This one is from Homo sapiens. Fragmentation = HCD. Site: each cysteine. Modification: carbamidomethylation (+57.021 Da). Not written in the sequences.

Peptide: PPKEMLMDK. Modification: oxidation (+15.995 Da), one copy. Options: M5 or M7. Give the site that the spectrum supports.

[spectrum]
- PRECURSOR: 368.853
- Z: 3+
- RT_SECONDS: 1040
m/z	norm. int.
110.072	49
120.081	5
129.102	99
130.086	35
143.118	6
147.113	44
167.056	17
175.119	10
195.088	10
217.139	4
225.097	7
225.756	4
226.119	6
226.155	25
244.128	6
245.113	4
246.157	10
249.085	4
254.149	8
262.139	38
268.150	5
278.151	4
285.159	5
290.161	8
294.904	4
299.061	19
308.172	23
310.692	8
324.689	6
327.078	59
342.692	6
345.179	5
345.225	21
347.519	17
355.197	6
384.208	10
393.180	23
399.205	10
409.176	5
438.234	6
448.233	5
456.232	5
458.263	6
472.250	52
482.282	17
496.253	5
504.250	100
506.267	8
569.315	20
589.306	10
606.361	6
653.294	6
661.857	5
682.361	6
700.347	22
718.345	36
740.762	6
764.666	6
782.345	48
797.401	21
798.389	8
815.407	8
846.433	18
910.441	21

Agreement with y3 at 393.180 and y4 at 506.267 is found for M5 but not for M7. Site assignment: M5 (PPKEM[+15.9949]LMDK).

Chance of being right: 95%
Ions assigned:
y1: 147.113
y2: 262.139
y3: 393.180
y4: 506.267
y5: 653.294
y6: 782.345
y7: 910.441
y8++: 504.250
y1-H2O: 129.102
y1-NH3: 130.086
y2-H2O: 244.128
y2-NH3: 245.113
y5-CH4SO: 589.306
y6-CH4SO: 718.345
y8-CH4SO++: 472.250
precursor-CH4SO+++: 347.519
internal PKE: 355.197